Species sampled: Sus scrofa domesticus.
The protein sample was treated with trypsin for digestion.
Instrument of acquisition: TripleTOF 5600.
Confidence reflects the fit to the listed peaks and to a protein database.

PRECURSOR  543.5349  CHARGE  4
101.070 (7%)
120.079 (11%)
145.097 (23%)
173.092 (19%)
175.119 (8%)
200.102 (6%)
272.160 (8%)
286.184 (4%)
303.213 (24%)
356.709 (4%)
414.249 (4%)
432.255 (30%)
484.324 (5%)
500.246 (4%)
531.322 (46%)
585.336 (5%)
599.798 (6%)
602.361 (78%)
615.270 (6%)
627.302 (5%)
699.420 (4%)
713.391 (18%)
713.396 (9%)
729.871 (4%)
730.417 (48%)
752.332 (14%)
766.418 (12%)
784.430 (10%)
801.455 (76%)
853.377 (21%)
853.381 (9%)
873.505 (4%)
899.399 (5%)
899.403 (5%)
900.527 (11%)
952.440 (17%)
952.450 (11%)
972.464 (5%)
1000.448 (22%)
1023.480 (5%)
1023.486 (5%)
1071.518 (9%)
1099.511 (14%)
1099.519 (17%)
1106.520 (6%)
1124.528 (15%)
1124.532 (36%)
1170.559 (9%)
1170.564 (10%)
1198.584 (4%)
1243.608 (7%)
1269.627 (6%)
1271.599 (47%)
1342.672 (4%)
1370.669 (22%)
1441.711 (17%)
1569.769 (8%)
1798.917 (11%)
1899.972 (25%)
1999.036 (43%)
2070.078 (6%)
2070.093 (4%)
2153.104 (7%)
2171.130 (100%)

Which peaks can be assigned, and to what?
y(1) 175.119
y(2) 303.213
y(3) 432.255
y(4) 531.322
y(5) 602.361
y(6) 730.417
y(7) 801.455
y(8) 900.527
y(15) 1798.917
y(16) 1899.972
y(17) 1999.036
y(18) 2070.078
b(2) 173.092
b(3) 272.160
b(10) 1124.532
b(11) 1271.599
b(12) 1370.669
b(13) 1441.711
b(14) 1569.769
y(2)-17 286.184
y(3)-18 414.249
y(5)-17 585.336
y(6)-17 713.396
y(6)-18^2 356.709
y(7)-17 784.430
b(10)-18 1106.520
b(11)-18^2 627.302
a(2) 145.097
a(11) 1243.608
a(12) 1342.672
parent 2171.130
AQ internal 200.102
DREV internal 500.246
imm Q 101.070
imm F 120.079

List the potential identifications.
TAVTHDREVDFVAQAVEKR - 99%